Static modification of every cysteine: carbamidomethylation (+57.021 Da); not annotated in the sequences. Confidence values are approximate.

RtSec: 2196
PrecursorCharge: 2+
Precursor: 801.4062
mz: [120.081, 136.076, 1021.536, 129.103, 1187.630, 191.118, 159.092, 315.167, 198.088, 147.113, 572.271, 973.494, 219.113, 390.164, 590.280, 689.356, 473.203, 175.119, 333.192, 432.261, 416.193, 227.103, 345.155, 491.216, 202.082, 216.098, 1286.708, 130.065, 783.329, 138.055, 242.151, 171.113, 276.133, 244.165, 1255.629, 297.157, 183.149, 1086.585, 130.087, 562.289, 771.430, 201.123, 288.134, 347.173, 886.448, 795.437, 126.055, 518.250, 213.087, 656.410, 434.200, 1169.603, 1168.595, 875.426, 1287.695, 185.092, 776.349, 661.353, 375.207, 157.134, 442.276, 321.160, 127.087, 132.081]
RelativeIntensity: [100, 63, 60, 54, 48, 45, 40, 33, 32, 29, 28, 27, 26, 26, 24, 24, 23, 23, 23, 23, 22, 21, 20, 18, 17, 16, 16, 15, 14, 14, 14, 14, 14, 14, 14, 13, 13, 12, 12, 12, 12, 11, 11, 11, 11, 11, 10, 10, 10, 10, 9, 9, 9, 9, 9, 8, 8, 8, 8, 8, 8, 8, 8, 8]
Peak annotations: y1 +K (147.113) | y2 +W (333.192) | y3 +V (432.261) | y6 +YTV (795.437) | y8 +PE (1021.536) | y9 +F (1168.595) | y10 +S (1255.629) | b2 +AF (219.113) | b3 +Q (347.173) | b4 +S (434.200) | y1-H2O (129.103) | y1-NH3 (130.087) | b4-H2O (416.193) | a2 (191.118) | int PEY (390.164) | int PEYT (491.216) | int PEYTV (590.280) | F immonium (120.081) | Y immonium (136.076) | W immonium (159.092) | y9 13C (1169.603)
Likeliest peptide: AFQSFPEYTVVWK, almost certain
PTMs: none
Theoretical neutral mass: 1600.7926 Da
Matched intensity: 49%
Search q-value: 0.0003
From protein: glucuronosyltransferase (M514_07687, A0A085MXI7)

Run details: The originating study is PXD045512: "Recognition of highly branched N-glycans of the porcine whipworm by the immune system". This one is from Trichuris suis. The digestion used trypsin. The spectra were recorded on Q Exactive.